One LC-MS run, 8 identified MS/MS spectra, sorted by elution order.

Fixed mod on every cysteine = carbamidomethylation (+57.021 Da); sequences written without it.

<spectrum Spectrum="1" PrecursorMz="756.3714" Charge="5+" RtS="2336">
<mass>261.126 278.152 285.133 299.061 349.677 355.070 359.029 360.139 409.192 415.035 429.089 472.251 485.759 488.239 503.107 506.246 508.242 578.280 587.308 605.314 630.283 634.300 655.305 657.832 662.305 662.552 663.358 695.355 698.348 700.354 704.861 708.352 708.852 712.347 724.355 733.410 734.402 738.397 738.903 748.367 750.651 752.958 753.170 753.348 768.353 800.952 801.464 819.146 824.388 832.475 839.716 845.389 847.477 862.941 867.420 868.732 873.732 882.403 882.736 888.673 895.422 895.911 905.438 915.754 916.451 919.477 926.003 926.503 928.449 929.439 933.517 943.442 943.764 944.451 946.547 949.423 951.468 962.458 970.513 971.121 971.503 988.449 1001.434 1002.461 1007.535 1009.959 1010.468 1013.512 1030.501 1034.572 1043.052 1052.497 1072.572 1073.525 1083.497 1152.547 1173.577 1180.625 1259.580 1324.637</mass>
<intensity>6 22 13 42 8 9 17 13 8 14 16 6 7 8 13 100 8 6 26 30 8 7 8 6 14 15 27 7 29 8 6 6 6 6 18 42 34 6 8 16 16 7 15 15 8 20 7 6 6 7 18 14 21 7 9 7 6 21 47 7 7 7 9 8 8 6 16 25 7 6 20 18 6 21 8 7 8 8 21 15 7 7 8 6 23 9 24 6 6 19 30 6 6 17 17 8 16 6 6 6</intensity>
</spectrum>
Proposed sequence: [Carbamyl]-GKWERPFEVKDTEEEDFHVDQVTTVKVPMMK
Estimated confidence: 0.99
PTMs: carbamylation on the N-terminus; Error: +0.7 ppm; Cleavages seen: 16 of 30; Protein: Alpha-1-antitrypsin (SERPINA1, P01009); Observed mass: 3776.821 Da; Stretches of unproven order: G1-R5, P6-E8, V9-D11, T12-D16, V19-D20, M30-K31
Fragment matches: 506.246 is y4, 882.736 is b21^3+ isotope, 733.410 is y6, 605.314 is y5, 587.308 is y15^3+, 278.152 is y2, 882.403 is b21^3+, 933.517 is y8, 1034.572 is y9, 943.442 is b15-H2O^2+, 839.716 is b20^3+, 1083.497 is b17^2+, 1073.525 is b8, 360.139 is internal-TEE, 1009.959 is b16^2+, 1001.434 is b16-NH3^2+, 738.903 is y13^2+ isotope, 700.354 is b5, 768.353 is b18^3+, 409.192 is y3, 488.239 is y4-H2O, 752.958 is prec-NH3^5+, 832.475 is y7, 738.397 is y13^2+, 708.852 is b11^2+ isotope, 261.126 is y2-NH3, 578.280 is b9-NH3^2+, 708.352 is b11^2+

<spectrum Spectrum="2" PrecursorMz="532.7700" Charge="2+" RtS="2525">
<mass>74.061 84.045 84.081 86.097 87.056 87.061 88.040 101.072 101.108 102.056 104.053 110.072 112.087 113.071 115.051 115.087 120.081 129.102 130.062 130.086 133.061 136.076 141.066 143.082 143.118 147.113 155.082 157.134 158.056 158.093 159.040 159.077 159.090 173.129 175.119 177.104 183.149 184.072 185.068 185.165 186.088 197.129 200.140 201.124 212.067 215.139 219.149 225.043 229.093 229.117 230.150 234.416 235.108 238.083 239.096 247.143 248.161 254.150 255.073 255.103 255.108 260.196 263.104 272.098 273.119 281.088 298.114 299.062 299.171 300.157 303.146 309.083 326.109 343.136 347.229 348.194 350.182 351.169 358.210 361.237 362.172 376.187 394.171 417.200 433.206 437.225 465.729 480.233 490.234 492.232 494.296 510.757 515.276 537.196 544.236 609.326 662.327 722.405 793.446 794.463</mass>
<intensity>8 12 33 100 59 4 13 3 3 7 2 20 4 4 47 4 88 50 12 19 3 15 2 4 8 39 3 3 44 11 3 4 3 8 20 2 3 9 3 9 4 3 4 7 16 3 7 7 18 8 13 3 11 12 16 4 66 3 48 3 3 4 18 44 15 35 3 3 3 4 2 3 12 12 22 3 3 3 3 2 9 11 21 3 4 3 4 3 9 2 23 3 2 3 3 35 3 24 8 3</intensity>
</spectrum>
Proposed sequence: [Carbamyl]-NNALDFVTK
Estimated confidence: 0.99
PTMs: carbamylation on the N-terminus; Error: -4.1 ppm; Cleavages seen: 8 of 8; Protein: Apolipoprotein B-100 (APOB, P04114); Observed mass: 1063.525 Da; Stretches of unproven order: none
Fragment matches: 86.097 is L/I immonium, 120.081 is F immonium, 248.161 is y2, 87.056 is N immonium, 129.102 is y1-H2O, 255.073 is b2-NH3, 272.098 is b2, 158.056 is b1, 147.113 is y1, 609.326 is y5, 84.081 is K-NH3 immonium, 722.405 is y6, 494.296 is y4, 347.229 is y3, 130.086 is y1-NH3, 263.104 is internal-DF, 88.040 is D immonium, 230.150 is y2-H2O, 130.062 is a1, 343.136 is b3, 326.109 is b3-NH3, 235.108 is internal-DF-CO, 158.093 is internal-NA-CO, 376.187 is internal-LDF, 362.172 is internal-DFV, 74.061 is T immonium, 173.129 is internal-VT-CO, 793.446 is y7, 229.117 is internal-LD, 201.124 is internal-VT, 219.149 is internal-FV-CO, 186.088 is internal-NA, 247.143 is internal-FV, 300.157 is internal-ALD, 299.171 is internal-NAL, 348.194 is internal-FVT, 101.108 is K immonium

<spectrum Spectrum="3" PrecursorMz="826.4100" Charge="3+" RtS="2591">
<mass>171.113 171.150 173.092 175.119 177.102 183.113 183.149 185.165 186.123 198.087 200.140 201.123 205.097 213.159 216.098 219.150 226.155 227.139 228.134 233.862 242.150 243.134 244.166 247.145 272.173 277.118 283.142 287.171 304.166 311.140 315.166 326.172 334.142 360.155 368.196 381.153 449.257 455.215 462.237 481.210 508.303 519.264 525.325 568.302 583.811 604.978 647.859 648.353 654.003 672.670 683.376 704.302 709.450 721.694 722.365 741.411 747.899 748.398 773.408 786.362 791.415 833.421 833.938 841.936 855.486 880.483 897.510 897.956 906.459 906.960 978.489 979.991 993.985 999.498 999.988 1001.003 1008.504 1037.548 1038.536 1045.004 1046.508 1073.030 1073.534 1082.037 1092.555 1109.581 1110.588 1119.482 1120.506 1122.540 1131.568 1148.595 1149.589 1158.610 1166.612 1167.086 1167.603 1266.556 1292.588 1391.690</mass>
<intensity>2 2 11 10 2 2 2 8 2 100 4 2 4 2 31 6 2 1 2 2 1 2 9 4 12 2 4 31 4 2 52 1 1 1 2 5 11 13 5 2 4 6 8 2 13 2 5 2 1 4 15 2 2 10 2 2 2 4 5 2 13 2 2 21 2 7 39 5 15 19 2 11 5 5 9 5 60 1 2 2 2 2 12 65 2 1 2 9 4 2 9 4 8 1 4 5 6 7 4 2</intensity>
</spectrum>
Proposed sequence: [Carbamyl]-TAVFGFETSEAKGPDGMALPRPR
Estimated confidence: 0.99
PTMs: carbamylation on the N-terminus; Error: -3.5 ppm; Cleavages seen: 18 of 22; Protein: Major vault protein (MVP, Q14764); Observed mass: 2476.208 Da; Stretches of unproven order: P14-D15, G16-M17, A18-L19, P20-R21
Fragment matches: 198.087 is b2-H2O, 1082.037 is y20^2+, 1008.504 is y19^2+, 315.166 is b3, 897.510 is y8, 216.098 is b2, 287.171 is a3, 841.936 is y16^2+, 906.960 is y17^2+ isotope, 683.376 is y13^2+, 906.459 is y17^2+, 791.415 is y15^2+, 583.811 is y11^2+, 1073.534 is y20-NH3^2+, 272.173 is y2, 979.991 is y18^2+, 449.257 is y8^2+, 175.119 is y1, 721.694 is y20^3+, 1131.568 is y21^2+, 999.988 is y19-NH3^2+, 1149.589 is y11-NH3, 525.325 is y4, 880.483 is y8-NH3, 219.150 is internal-VF-CO, 519.264 is b5, 897.956 is y17-NH3^2+, 1167.086 is y22^2+, 647.859 is y12^2+, 999.498 is y19-H2O^2+, 462.237 is b4, 205.097 is internal-FG, 247.145 is internal-VF, 1148.595 is y11-H2O, 1166.612 is y11, 748.398 is y14^2+ isotope, 508.303 is y4-NH3, 200.140 is internal-AK, 304.166 is internal-VFG, 747.899 is y14^2+, 277.118 is internal-FE, 177.102 is internal-FG-CO, 171.113 is internal-AV, 1092.555 is y10-NH3, 186.123 is internal-KG, 833.421 is y16-NH3^2+, 1110.588 is y10 isotope, 1073.030 is y20-H2O^2+, 481.210 is internal-FGFE, 709.450 is y6, 1109.581 is y10, 334.142 is internal-GFE

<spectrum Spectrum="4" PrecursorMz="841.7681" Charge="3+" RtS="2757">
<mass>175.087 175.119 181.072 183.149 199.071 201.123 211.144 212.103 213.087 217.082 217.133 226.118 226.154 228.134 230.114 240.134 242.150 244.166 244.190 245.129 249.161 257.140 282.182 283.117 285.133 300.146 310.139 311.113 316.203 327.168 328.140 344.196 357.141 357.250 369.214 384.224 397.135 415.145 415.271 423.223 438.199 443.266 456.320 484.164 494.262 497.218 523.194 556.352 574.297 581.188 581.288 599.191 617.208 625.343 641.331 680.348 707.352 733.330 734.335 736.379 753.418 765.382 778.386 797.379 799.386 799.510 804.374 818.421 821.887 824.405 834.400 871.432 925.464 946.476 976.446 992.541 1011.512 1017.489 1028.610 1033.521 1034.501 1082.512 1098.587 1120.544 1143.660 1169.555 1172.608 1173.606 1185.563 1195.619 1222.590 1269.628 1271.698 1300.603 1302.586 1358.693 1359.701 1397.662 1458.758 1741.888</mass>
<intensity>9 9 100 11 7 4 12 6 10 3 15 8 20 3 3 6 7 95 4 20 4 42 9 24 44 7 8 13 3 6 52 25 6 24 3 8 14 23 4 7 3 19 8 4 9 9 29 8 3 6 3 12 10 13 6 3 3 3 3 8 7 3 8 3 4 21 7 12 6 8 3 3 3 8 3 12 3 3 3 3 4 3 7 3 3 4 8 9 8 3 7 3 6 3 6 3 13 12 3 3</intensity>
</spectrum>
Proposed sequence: [Carbamyl]-HFPDPLASSEKENTQPFVVLPK
Estimated confidence: 0.90
PTMs: carbamylation on the N-terminus; Error: +0.8 ppm; Cleavages seen: 9 of 21; Protein: Protein Niban 1 (NIBAN1, Q9BZQ8); Observed mass: 2522.282 Da; Stretches of unproven order: P3-D4, P5-K11, E12-N13, T14-Q15, P16-V18, P21-K22
Fragment matches: 181.072 is b1, 244.166 is y2, 328.140 is b2, 344.196 is internal-PFV, 357.250 is y3, 799.510 is y7, 226.154 is y2-H2O, 443.266 is internal-PFVV, 992.541 is y18^2+, 494.262 is internal-PDPLA, 282.182 is internal-PLA, 456.320 is y4, 310.139 is b5-H2O^2+, 556.352 is internal-PFVVL, 1098.587 is y20^2+, 423.223 is internal-PDPL, 300.146 is a2, 327.168 is internal-TQP, 1271.698 is y11, 1034.501 is b18^2+, 1028.610 is y9, 369.214 is internal-PLAS, 976.446 is b17-NH3^2+

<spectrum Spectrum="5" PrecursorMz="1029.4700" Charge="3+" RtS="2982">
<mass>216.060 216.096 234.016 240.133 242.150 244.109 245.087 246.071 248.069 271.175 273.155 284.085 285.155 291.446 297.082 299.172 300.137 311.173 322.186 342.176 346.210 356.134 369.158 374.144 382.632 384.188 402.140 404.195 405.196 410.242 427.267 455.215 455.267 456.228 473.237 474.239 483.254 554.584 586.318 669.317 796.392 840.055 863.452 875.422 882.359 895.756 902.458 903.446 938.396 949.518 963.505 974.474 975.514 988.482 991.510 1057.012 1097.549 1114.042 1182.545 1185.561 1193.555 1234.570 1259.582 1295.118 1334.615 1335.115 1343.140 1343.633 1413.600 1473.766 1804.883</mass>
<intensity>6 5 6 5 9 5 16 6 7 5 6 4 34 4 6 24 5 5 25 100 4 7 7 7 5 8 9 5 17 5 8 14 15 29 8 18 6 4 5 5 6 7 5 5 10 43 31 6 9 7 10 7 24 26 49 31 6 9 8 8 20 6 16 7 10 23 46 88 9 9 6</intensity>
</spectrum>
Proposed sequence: [Carbamyl]-DGWPAMCIHGDKSQPERDWVLNEFR
Estimated confidence: 0.90
PTMs: carbamylation on the N-terminus; Error: -1.3 ppm; Cleavages seen: 7 of 24; Protein: Probable ATP-dependent RNA helicase DDX17 (DDX17, Q92841); Observed mass: 3085.388 Da; Stretches of unproven order: D1-G2, P4-I8, G10-D11, K12-D18, W19-E23, F24-R25
Fragment matches: 1343.633 is y22^2+ isotope, 1343.140 is y22^2+, 895.756 is y22^3+, 902.458 is y14^2+, 1057.012 is y17^2+, 988.482 is y16^2+, 322.186 is y2, 1335.115 is y22-NH3^2+ isotope, 1334.615 is y22-NH3^2+, 963.505 is y7, 402.140 is b3, 374.144 is a3, 216.060 is b2, 300.137 is internal-PAM

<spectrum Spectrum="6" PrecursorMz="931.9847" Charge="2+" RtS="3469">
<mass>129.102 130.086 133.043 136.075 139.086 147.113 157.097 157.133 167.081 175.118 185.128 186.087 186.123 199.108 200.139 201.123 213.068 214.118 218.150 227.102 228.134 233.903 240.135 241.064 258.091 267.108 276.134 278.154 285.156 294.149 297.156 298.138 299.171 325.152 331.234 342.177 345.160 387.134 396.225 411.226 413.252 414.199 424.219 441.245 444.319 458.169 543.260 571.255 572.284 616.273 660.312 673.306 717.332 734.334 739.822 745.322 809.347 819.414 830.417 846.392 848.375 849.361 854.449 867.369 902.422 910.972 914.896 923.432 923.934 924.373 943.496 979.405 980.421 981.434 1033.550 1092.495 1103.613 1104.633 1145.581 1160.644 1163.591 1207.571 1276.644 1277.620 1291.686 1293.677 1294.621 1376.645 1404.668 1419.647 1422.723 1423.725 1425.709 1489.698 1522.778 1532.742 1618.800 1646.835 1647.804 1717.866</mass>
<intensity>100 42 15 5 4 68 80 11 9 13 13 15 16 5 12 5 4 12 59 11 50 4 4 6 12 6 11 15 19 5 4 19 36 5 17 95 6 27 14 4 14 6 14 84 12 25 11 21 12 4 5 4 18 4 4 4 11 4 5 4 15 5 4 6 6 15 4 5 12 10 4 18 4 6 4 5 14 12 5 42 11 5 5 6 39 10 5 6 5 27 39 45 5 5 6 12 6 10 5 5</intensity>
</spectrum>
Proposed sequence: [Carbamyl]-LANVMMGPYRQDLLAK
Estimated confidence: 0.99
PTMs: carbamylation on the N-terminus; Error: +0.3 ppm; Cleavages seen: 11 of 15; Protein: Vinculin (VCL, P18206); Observed mass: 1861.955 Da; Stretches of unproven order: P8-D12
Fragment matches: 129.102 is a1, 342.177 is b3, 441.245 is b4, 157.097 is b1, 147.113 is y1, 218.150 is y2, 228.134 is b2, 1423.725 is y12 isotope, 1160.644 is y10, 130.086 is y1-NH3, 1422.723 is y12, 1291.686 is y11, 1419.647 is b12, 285.156 is internal-ANV, 331.234 is y3, 186.123 is internal-NV-CO, 186.087 is internal-AN, 1103.613 is y9, 424.219 is b4-NH3, 413.252 is a4, 185.128 is internal-LA, 572.284 is b5, 200.139 is a2, 1532.742 is b13, 214.118 is internal-NV, 444.319 is y4, 157.133 is internal-LA-CO, 1618.800 is y14-NH3, 345.160 is internal-NVM, 660.312 is internal-PYRQD, 136.075 is Y immonium, 325.152 is b3-NH3, 201.123 is y2-NH3

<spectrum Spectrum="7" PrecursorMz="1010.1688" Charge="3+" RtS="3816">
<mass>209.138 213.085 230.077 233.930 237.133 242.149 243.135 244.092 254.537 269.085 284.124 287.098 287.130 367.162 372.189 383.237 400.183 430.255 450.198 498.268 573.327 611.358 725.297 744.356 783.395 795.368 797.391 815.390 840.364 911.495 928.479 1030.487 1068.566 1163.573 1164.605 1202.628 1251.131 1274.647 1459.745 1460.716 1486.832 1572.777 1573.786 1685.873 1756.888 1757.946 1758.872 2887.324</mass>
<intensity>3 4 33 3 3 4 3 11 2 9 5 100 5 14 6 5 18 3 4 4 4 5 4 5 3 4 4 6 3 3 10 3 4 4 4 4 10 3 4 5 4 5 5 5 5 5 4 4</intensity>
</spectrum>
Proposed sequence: [Carbamyl]-DAGIEPGPDTYLALLNAYAEKGDIDHVK
Estimated confidence: 0.90
PTMs: carbamylation on the N-terminus; Error: +0.7 ppm; Cleavages seen: 13 of 27; Protein: Leucine-rich PPR motif-containing protein, mitochondrial (LRPPRC, P42704); Observed mass: 3027.485 Da; Stretches of unproven order: D1-A2, E5-L12, N16-A17, Y18-E20, G22-D23, H26-K28
Fragment matches: 287.098 is b3, 230.077 is b2, 400.183 is b4, 367.162 is internal-PGPD, 269.085 is b3-H2O, 372.189 is a4, 611.358 is y5, 284.124 is internal-EPG, 1573.786 is y14 isotope, 1756.888 is y16, 383.237 is y3, 1572.777 is y14, 1685.873 is y15, 1459.745 is y13, 213.085 is internal-PD, 498.268 is y4, 1164.605 is y21-H2O^2+, 242.149 is internal-AGI, 911.495 is y8, 243.135 is internal-IE, 1274.647 is y11, 783.395 is y7, 209.138 is internal-HV-CO, 237.133 is internal-HV

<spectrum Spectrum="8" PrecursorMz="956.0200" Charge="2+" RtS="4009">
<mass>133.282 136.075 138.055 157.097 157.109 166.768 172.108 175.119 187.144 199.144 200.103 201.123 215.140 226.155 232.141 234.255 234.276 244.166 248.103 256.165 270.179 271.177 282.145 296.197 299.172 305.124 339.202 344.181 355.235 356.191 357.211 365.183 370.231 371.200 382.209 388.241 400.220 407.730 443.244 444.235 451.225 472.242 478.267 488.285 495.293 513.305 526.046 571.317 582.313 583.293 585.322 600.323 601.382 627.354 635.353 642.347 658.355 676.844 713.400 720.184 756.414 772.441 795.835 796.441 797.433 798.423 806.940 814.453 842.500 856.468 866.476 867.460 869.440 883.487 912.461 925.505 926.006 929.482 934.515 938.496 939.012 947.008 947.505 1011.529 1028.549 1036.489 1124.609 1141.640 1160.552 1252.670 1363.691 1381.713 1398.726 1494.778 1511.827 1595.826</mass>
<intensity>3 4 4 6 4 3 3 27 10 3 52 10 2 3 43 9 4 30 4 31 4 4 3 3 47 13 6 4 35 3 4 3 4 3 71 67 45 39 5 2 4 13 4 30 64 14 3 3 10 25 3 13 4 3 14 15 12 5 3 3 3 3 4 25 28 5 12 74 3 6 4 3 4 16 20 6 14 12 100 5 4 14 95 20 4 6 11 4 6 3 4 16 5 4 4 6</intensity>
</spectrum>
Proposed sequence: [Carbamyl]-GVVTIEQIVDTLPDRGR
Estimated confidence: 0.99
PTMs: carbamylation on the N-terminus; Error: +1.7 ppm; Cleavages seen: 14 of 16; Protein: Polyunsaturated fatty acid 5-lipoxygenase (ALOX5, P09917); Observed mass: 1910.025 Da; Stretches of unproven order: G1-V2, P13-D14
Fragment matches: 947.505 is prec-NH3^2+, 814.453 is y7, 382.209 is b4-H2O, 388.241 is y3, 495.293 is b5-H2O, 200.103 is b2, 299.172 is b3, 400.220 is b4, 232.141 is y2, 797.433 is y7-NH3, 175.119 is y1, 796.441 is y7-H2O, 583.293 is y5-NH3, 912.461 is y8-NH3, 1011.529 is y9-NH3, 1381.713 is y12-NH3, 883.487 is b8, 642.347 is b6, 635.353 is y11^2+, 947.008 is prec-H2O^2+, 513.305 is b5, 600.323 is y5, 472.242 is internal-TIEQ, 929.482 is y8, 806.940 is y14^2+, 1124.609 is y10-NH3, 201.123 is internal-VT, 582.313 is y5-H2O, 187.144 is internal-TI-CO, 856.468 is y15^2+, 1595.826 is y14-NH3, 1398.726 is y12, 798.423 is y14-NH3^2+, 1141.640 is y10, 1511.827 is y13, 157.109 is y1-H2O, 1028.549 is y9, 344.181 is internal-TIE, 271.177 is a3, 1494.778 is y13-NH3, 370.231 is y3-H2O, 756.414 is y13^2+, 571.317 is y10^2+, 1252.670 is y11-NH3, 713.400 is y6, 172.108 is a2, 199.144 is internal-VV, 215.140 is internal-TI

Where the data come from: Taxonomy: Homo sapiens. Experimental condition: material: lung tissue; clinical group: lung squamous cell carcinoma tumor; method: label-free LC-MS/MS, Q Exactive, basic reversed-phase fractionation; fraction: bRPLC fraction 02. Digestion was done with trypsin. Dissociation method: HCD.